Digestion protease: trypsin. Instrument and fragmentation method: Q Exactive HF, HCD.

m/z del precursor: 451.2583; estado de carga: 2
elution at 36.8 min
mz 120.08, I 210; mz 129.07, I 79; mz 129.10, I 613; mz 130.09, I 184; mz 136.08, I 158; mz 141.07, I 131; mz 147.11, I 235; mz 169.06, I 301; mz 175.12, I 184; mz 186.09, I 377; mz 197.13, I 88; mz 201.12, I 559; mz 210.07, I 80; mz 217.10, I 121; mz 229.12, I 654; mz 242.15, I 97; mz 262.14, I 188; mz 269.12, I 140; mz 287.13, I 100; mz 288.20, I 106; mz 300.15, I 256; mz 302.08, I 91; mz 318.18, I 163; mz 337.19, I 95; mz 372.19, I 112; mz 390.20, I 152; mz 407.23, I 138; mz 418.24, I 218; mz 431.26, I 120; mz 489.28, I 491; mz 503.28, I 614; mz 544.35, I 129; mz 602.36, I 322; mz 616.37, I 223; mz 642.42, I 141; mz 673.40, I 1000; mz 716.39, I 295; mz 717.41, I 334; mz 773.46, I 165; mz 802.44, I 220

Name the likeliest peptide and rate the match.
{"VEALATAAR": "very high"}

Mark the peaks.
* 673.40 = y7
* 229.12 = b2
* 201.12 = a2
* 489.28 = y5
* 602.36 = y6
* 300.15 = b3
* 802.44 = y8
* 418.24 = y4
* 175.12 = y1

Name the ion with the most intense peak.
m/z: 673.40 | Ion: y7 | Description: the last 7 residues (ALATAAR), charge 1+

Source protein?
Large ribosomal subunit protein uL18 (rplR, A0A3Q8C8J4, Liquorilactobacillus hordei), residues 104 to 112.

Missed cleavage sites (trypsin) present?
Missed sites: 0.